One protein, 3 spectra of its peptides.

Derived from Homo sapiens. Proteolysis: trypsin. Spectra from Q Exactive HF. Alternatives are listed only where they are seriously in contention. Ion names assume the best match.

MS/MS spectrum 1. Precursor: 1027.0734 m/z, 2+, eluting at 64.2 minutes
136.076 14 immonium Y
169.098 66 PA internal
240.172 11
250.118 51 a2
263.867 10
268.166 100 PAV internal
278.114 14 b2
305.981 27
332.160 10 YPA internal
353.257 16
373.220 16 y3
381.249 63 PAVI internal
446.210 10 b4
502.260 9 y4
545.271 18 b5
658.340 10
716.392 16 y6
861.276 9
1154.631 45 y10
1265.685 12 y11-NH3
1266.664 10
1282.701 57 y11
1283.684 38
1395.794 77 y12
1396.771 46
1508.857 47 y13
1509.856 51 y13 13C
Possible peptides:
  NYPAVIIQEPLVLTEPTR (prob. 99%)

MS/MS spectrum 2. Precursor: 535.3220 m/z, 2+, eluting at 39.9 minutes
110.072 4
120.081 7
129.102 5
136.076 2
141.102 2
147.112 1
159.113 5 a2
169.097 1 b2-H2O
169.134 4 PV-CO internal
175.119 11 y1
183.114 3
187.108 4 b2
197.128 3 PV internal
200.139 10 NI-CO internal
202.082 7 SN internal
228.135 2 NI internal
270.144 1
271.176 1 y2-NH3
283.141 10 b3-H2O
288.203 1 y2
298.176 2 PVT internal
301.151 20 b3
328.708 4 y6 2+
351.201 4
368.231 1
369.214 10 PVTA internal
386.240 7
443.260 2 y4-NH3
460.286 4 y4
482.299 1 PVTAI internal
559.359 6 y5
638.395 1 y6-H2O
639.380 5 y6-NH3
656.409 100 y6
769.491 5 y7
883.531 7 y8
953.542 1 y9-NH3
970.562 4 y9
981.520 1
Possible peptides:
  VSNIPVTAIR (prob. 99%)

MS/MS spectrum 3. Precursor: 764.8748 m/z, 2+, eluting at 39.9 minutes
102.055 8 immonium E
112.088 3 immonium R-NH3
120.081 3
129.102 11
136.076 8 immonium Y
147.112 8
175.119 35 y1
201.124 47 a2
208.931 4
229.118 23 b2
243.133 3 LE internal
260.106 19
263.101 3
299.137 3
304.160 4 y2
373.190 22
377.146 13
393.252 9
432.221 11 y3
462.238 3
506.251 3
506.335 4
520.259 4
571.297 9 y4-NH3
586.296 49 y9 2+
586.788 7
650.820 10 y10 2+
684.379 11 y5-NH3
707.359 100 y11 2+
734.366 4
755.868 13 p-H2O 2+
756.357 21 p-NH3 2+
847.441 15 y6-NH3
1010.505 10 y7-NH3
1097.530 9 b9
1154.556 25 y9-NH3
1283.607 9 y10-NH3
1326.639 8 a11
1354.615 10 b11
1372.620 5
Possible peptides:
  DLEGSYYLRQER (prob. 99%)

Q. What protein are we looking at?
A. Dimethylglycine dehydrogenase, mitochondrial (DMGDH, Q9UI17).

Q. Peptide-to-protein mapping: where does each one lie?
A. DLEGSYYLRQER (293-304), VSNIPVTAIR (664-673), NYPAVIIQEPLVLTEPTR (837-854).

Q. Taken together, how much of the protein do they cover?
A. They account for 40 of the protein's 866 residues (5%).